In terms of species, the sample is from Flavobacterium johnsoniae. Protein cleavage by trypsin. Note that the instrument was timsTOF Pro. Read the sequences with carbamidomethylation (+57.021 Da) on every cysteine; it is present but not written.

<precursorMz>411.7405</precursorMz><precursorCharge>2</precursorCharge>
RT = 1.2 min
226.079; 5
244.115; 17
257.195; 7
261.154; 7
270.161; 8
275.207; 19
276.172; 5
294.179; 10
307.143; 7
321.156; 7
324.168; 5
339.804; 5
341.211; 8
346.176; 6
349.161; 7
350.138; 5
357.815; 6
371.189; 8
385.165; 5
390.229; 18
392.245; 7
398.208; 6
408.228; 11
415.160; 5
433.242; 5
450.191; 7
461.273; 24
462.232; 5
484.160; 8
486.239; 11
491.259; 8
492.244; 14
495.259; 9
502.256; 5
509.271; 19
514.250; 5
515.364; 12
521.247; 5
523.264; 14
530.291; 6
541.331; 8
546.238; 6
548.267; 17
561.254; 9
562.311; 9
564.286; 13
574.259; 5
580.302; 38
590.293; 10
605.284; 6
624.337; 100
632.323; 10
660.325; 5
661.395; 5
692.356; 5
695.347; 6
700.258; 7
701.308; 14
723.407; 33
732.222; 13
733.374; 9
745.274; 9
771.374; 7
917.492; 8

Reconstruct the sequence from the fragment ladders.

Taking the precursor at m/z 411.7405 with its charge of 2+, we get a neutral mass of 821.466 Da.

From the C-terminus, the y series, with water plus one proton (19.018) as its origin:
y2 275.207: +256.189 = a mass that would fit K + K
y3 390.229: +115.022 = D
y4 461.273: +71.044 = A
y5 624.337: +163.064 = Y
y6 723.407: +99.070 = V
Step from the last y ion to MH+: 99.07 = V

Reading the b ions from the N-terminus, with a proton (1.007) as the start:
b? 433.242: +432.235 = a stretch that the mass alone does not identify
b? 548.267: +115.025 = D
Gap between the last b ion and the whole peptide (MH+, less water): 256.20 = a mass that would fit K + K

So far the sequence reads VVYAD[256.189], with masses in place of the unread parts.

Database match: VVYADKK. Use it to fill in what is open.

Gap 256.189 -> KK (256.190)
Its calculated mass is 821.465 Da, and the precursor gives 821.466.

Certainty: 0.95
Ions assigned: 275.207 y2 | 390.229 y3 | 461.273 y4 | 624.337 y5 | 723.407 y6 | 433.242 b4 | 548.267 b5 | 257.195 y2-18